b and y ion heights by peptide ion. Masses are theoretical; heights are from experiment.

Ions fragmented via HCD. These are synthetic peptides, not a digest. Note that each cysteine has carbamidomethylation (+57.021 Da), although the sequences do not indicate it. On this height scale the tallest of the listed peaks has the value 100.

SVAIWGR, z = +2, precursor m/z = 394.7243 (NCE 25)
- 175.119	2% = y1
- 187.108	26% = b2
- 232.140	4% = y2
- 258.145	12% = b3
- 418.220	26% = y3
- 531.304	18% = y4
- 602.341	100% = y5

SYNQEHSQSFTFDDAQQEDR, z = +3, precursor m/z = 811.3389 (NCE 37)
- 175.119	72% = y1
- 251.103	18% = b2
- 290.146	41% = y2
- 365.146	6% = b3
- 419.188	26% = y3
- 547.247	50% = y4
- 675.306	34% = y5
- 746.343	100% = y6
- 759.306	21% = b6
- 846.338	12% = b7
- 861.370	72% = y7
- 974.396	12% = b8
- 976.397	79% = y8
- 1061.428	15% = b9
- 1123.465	54% = y9
- 1224.513	32% = y10
- 1458.613	6% = y12

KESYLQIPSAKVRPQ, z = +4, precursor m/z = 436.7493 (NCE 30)
- 147.076	3% = y1
- 244.129	3% = y2
- 258.145	11% = b2
- 294.843	4% = y8+++
- 311.166	1% = b5++
- 314.200	1% = y5++
- 345.177	4% = b3
- 349.719	3% = y6++
- 375.195	1% = b6++
- 393.235	12% = y7++
- 400.230	5% = y3
- 441.761	100% = y8++
- 498.303	21% = y9++
- 499.299	15% = y4
- 508.240	35% = b4
- 562.333	8% = y10++
- 621.324	11% = b5
- 627.394	8% = y5
- 698.431	9% = y6
- 749.383	8% = b6
- 785.463	13% = y7
- 882.516	25% = y8

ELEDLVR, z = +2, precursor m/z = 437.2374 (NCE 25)
- 175.119	53% = y1
- 243.134	12% = b2
- 274.187	56% = y2
- 316.174	9% = y5++
- 372.716	5% = y6++
- 387.271	37% = y3
- 502.298	92% = y4
- 631.341	100% = y5
- 744.425	4% = y6